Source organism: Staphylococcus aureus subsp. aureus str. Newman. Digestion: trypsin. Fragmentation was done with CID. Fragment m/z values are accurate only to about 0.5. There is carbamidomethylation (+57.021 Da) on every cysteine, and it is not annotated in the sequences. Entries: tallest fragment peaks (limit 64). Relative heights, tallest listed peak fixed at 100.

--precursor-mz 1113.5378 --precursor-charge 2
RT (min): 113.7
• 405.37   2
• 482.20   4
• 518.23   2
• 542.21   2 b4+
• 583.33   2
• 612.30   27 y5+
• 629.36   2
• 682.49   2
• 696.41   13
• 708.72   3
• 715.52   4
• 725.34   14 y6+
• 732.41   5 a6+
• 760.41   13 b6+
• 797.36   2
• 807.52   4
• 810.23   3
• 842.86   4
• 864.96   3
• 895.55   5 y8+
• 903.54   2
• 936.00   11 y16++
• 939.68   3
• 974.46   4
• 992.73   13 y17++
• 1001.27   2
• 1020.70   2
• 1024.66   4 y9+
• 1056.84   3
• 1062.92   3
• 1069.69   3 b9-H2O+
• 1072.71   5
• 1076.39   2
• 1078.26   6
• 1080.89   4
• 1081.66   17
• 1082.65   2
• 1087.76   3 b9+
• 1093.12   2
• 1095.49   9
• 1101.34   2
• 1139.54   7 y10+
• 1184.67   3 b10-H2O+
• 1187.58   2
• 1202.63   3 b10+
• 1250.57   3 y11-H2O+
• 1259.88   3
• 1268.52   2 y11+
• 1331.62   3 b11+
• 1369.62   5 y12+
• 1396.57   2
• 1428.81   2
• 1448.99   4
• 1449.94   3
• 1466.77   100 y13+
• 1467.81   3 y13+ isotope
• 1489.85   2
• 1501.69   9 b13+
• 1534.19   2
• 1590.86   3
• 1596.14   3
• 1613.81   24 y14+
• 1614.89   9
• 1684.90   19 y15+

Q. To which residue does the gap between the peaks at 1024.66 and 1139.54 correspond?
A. The gap is 114.88, which matches aspartate (D), residue mass 115.03.

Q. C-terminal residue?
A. K, that is, lysine.

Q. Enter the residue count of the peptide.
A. Peptide length = 19 residues.

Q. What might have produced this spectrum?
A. LELWAM[Oxidation]PTEDEAVISTYNK, probability 0.99